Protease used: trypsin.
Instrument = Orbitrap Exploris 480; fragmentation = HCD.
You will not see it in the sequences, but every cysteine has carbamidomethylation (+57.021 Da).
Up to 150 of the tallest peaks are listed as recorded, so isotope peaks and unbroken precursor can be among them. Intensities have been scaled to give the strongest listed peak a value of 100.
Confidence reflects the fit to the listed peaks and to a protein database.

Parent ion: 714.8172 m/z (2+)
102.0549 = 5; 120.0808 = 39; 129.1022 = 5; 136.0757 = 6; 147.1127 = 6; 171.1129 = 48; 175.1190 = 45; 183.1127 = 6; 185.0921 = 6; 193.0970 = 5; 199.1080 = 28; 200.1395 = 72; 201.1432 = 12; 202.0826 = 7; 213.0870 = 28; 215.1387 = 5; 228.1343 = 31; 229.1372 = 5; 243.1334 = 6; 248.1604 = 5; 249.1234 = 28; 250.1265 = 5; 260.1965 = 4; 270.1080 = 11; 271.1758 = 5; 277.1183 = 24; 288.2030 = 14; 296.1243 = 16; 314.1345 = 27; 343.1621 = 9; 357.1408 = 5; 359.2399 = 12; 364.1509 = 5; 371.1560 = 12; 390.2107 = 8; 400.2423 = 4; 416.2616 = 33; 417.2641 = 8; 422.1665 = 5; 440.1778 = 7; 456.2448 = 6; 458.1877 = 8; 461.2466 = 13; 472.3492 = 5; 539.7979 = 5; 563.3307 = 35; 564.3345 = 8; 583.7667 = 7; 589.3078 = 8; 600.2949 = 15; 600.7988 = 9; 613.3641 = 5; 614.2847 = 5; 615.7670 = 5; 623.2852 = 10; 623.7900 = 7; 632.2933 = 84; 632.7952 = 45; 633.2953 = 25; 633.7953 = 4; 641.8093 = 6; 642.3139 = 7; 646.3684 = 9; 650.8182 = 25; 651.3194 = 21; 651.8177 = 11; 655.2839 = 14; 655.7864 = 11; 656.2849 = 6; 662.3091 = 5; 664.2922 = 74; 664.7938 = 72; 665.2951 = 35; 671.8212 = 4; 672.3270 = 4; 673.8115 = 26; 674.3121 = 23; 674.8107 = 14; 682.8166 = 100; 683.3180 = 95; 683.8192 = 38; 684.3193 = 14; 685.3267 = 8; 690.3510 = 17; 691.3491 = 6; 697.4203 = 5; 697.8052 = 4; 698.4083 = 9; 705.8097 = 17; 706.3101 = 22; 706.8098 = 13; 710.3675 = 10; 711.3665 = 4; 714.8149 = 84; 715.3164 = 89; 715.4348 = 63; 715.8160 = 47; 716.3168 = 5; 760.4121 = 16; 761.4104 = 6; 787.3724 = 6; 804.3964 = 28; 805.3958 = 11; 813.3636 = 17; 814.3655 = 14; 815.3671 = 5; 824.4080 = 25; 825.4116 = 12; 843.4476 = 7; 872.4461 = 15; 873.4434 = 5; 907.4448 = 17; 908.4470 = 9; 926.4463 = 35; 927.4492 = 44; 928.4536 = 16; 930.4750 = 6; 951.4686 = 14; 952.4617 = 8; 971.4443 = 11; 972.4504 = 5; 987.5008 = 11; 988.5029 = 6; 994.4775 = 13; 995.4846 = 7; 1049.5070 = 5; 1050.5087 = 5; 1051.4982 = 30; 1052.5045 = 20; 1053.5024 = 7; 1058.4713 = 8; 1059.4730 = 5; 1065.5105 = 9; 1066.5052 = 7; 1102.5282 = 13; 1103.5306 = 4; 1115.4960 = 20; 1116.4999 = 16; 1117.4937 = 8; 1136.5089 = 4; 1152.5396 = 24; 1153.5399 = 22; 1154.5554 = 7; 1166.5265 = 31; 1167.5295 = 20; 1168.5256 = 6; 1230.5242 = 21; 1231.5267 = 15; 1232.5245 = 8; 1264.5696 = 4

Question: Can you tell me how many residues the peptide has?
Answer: 13 residues.

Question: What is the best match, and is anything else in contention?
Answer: TPDGSM[Oxidation]NM[Oxidation]FGALR 99%

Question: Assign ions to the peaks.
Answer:
120.0808 Imm-F
171.1129 a2
175.1190 y1
199.1080 b2
270.1080 int. PDG
271.1758 y2-NH3
288.2030 y2
296.1243 b3-H2O
314.1345 b3
343.1621 a4
357.1408 int. PDGS
359.2399 y3
371.1560 b4
416.2616 y4
417.2641 y4 iso1
440.1778 b5-H2O
458.1877 b5
563.3307 y5
564.3345 y5 iso1
583.7667 y11-CH4SO(2+)
615.7670 y11(2+)
632.2933 y12-CH4SO(2+)
632.7952 y12-CH4SO(2+) iso1
633.2953 y12-CH4SO(2+) iso2
633.7953 y12-CH4SO(2+) iso3
646.3684 y6-CH4SO
655.2839 y12-H2O(2+)
655.7864 y12-H2O(2+) iso1
656.2849 y12-H2O(2+) iso2
664.2922 y12(2+)
664.7938 y12(2+) iso1
665.2951 y12(2+) iso2
682.8166 parent-CH4SO(2+)
683.3180 parent-CH4SO(2+) iso1
683.8192 parent-CH4SO(2+) iso2
684.3193 parent-CH4SO(2+) iso3
705.8097 parent-H2O(2+)
706.3101 parent-H2O(2+) iso1
706.8098 parent-H2O(2+) iso2
710.3675 y6
711.3665 y6 iso1
714.8149 parent(2+)
715.3164 parent(2+) iso1
715.8160 parent(2+) iso2
716.3168 parent(2+) iso3
760.4121 y7-CH4SO
761.4104 y7-CH4SO iso1
824.4080 y7
825.4116 y7 iso1
907.4448 y8-CH4SO
908.4470 y8-CH4SO iso1
971.4443 y8
972.4504 y8 iso1
994.4775 y9-CH4SO
995.4846 y9-CH4SO iso1
1051.4982 y10-CH4SO
1052.5045 y10-CH4SO iso1
1053.5024 y10-CH4SO iso2
1058.4713 y9
1059.4730 y9 iso1
1115.4960 y10
1116.4999 y10 iso1
1117.4937 y10 iso2
1166.5265 y11-CH4SO
1167.5295 y11-CH4SO iso1
1168.5256 y11-CH4SO iso2
1230.5242 y11
1231.5267 y11 iso1
1232.5245 y11 iso2

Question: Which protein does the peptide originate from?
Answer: GuaB3 family IMP dehydrogenase-related protein (FRZ02_25025, A0ABY3GSM4, Streptomyces albidoflavus), residues 335 to 347; it is shared, with other genes numbering 1.

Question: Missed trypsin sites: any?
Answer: Missed sites: 0.